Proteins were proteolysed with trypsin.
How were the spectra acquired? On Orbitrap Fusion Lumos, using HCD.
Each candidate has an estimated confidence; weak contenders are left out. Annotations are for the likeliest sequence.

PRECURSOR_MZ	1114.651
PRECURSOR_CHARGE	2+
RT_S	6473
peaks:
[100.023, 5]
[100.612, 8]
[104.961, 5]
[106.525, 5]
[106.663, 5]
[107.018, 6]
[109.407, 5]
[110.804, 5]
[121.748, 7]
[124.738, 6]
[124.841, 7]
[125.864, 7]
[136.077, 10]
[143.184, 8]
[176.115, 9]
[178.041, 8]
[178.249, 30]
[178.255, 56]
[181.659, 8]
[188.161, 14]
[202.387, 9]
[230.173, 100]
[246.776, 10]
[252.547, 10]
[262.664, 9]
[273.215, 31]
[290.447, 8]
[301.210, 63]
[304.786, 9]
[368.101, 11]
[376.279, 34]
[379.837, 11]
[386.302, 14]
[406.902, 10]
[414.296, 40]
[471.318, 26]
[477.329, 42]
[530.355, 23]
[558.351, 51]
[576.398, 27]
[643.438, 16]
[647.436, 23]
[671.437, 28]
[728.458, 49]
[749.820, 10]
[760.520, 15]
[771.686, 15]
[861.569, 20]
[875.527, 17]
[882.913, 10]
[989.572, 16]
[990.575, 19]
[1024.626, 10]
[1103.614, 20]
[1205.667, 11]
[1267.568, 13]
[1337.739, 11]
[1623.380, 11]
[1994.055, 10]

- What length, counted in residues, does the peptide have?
  17 residues in total.

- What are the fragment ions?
  y1 +K(tmt) (376.279), y2 +T (477.329), y3 +V (576.398), y4 +A (647.436), y5 +L (760.520), y6 +T (861.569), y7 +Y (1024.626), b1 +(tmt)-A (301.210), b2 +L (414.296), b3 +G (471.318), b4 +S (558.351), b5 +L (671.437), b6 +G (728.458), b7 +F (875.527), b8 +N (989.572), b9 +N (1103.614), a1 (273.215), a2 (386.302), a4 (530.355), a5 (643.438), imm(Y) (136.077), cleaved tag (230.173), b8 isotope (990.575)

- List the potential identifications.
  1. (tmt)-ALGSLGFNNTYTLAVTK(tmt), probability 99%